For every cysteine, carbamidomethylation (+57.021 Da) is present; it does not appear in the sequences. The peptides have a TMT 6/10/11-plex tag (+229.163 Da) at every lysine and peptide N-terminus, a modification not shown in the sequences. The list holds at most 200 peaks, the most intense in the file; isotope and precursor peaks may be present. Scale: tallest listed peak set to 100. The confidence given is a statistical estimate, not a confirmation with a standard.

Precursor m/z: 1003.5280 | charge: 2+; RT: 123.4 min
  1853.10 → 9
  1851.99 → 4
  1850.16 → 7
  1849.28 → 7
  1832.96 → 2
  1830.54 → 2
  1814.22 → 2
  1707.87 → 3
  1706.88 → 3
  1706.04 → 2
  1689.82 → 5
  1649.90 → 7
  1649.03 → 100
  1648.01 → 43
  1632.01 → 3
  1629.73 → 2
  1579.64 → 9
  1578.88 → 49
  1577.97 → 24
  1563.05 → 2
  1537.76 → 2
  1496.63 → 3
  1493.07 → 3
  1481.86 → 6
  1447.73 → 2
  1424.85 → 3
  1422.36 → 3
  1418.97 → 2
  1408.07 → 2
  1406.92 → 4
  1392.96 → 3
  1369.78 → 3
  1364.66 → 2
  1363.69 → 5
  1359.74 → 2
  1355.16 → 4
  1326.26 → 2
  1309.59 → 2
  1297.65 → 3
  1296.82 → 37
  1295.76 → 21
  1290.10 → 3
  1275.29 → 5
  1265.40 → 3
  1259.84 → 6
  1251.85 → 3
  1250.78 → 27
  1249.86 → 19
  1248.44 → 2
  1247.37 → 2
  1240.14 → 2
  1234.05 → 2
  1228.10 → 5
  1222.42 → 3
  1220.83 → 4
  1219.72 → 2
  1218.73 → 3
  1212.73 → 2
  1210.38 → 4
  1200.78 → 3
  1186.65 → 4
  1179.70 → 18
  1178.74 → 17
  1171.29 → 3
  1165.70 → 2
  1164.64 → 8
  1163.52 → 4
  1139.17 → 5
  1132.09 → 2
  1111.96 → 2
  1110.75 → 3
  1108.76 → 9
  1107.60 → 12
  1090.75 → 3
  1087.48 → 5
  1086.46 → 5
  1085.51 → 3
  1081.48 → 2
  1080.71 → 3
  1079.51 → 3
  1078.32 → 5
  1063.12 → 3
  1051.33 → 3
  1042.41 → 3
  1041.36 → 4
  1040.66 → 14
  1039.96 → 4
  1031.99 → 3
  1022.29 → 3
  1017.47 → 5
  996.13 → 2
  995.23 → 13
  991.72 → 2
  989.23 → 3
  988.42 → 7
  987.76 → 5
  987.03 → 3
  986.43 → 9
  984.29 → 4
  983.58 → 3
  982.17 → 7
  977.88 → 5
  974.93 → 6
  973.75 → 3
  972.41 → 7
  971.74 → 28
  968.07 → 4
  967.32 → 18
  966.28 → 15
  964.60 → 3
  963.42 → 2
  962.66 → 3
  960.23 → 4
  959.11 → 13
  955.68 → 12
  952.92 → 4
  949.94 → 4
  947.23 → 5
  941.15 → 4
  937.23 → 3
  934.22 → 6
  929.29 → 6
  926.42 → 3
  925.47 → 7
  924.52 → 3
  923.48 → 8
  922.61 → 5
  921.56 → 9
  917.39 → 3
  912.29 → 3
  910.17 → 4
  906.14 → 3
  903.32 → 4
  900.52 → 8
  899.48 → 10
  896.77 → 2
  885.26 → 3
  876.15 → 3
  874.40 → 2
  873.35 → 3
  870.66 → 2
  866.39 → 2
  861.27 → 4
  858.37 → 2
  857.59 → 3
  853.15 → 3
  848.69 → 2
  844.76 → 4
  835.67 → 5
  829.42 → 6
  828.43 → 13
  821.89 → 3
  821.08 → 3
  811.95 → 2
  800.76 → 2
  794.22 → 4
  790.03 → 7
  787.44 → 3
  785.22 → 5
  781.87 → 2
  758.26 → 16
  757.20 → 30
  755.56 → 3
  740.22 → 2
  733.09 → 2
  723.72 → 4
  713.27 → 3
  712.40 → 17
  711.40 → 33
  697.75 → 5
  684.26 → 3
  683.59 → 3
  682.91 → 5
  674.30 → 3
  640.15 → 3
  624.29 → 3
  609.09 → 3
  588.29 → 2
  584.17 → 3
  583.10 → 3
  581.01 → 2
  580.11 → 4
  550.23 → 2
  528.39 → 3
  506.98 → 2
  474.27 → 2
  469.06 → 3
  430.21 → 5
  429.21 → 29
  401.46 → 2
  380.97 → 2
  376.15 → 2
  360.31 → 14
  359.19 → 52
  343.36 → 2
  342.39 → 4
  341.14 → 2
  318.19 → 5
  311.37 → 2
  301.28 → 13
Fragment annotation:
359.19 y3
1648.01 b13
711.40 b5
757.20 y6
429.21 b2
1577.97 y14
1295.76 y11
1249.86 b10
712.40 b5 isotope
1178.74 b9
758.26 y6 isotope
360.31 y3 isotope
301.28 b1
828.43 y7
1107.60 b8
899.48 y8
921.56 b7
1108.76 b8 isotope
829.42 y7 isotope
430.21 b2 isotope
922.61 b7 isotope
1085.51 y9
474.27 y4
Shortlist: {"AQPGQPLWAAPWDPSR": "99%"}
Modified residues: only the fixed ones | Precursor error: +2.1 ppm | Bond coverage: 9 of 15 | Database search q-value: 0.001 | Protein: Transmembrane protein 62 (PAPYR_12401, A0ABQ8U1Y3) | Species: Paratrimastix pyriformis

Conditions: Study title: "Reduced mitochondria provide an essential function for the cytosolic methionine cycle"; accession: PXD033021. The specimen is from Paratrimastix pyriformis. Sample conditions: material: cells; tmt channels: differential centrifugation subcellular fractions (LOPIT). Digestion of the proteins employed trypsin. Instrument used: Orbitrap Fusion. Fragmentation used: CID. Fragment masses are of low resolution, good to about 0.5 m/z.